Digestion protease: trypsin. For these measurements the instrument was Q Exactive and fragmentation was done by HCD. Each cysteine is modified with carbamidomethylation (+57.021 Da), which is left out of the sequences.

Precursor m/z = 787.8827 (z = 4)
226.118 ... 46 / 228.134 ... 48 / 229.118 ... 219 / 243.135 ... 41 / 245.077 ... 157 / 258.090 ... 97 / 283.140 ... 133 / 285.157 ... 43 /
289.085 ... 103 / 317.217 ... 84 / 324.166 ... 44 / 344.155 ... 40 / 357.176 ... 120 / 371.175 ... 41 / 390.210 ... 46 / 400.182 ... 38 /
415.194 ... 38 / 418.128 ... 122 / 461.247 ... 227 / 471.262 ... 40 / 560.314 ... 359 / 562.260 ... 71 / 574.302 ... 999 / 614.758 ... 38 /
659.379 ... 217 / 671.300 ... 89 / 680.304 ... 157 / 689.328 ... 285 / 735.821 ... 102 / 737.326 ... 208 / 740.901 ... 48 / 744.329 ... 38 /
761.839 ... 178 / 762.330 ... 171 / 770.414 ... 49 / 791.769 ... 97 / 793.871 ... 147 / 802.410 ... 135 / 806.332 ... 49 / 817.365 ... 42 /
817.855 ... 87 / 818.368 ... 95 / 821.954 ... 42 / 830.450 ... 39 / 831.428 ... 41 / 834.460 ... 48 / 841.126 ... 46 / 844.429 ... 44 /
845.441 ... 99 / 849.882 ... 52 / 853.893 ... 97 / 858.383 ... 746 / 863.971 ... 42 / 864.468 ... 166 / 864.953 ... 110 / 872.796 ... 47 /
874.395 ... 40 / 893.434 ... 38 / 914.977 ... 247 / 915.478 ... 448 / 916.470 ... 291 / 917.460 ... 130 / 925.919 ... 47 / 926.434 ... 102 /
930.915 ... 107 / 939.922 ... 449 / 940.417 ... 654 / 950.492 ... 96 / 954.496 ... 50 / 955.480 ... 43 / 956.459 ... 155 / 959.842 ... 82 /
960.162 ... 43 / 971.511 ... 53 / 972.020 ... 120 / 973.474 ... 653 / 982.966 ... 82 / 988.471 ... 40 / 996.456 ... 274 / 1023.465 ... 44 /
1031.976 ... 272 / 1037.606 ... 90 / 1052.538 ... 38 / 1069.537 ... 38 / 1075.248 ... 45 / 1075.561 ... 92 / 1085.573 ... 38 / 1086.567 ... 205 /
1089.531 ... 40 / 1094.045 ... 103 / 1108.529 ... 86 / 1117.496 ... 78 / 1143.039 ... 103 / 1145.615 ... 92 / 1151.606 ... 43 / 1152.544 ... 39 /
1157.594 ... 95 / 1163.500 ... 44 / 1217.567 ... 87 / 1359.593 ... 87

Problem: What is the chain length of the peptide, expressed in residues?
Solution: 28 residues long.

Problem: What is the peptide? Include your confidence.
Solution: DLQPFDGHHDPVDIEYLAIGNLDPCIGK
Reliability: high

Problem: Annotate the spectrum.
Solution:
y(5)	574.30
b(15)^2+	858.38
b(16)^2+ iso1	940.42
y(9)	973.47
b(16)^2+	939.92
y(6)	689.33
b(17)^2+	996.46
b(18)^2+	1031.98
b(2)	229.12
b(13)^2+	737.33
y(10)	1086.57
y(9)-NH3	956.46
b(14)^2+	793.87
y(7)	802.41
b(3)	357.18
b(16)-H2O^2+	930.92
internal-PC	258.09
y(11)	1157.59
b(12)-NH3^2+	671.30
b(20)-NH3^2+	1108.53
y(3)	317.22
b(15)-NH3^2+	849.88
internal-NL	228.13
internal-QP	226.12
b(18)-NH3^2+	1023.47
internal-IGN	285.16
internal-IE	243.14
internal-PCI	371.18
internal-GNLD	400.18
y(10)-NH3	1069.54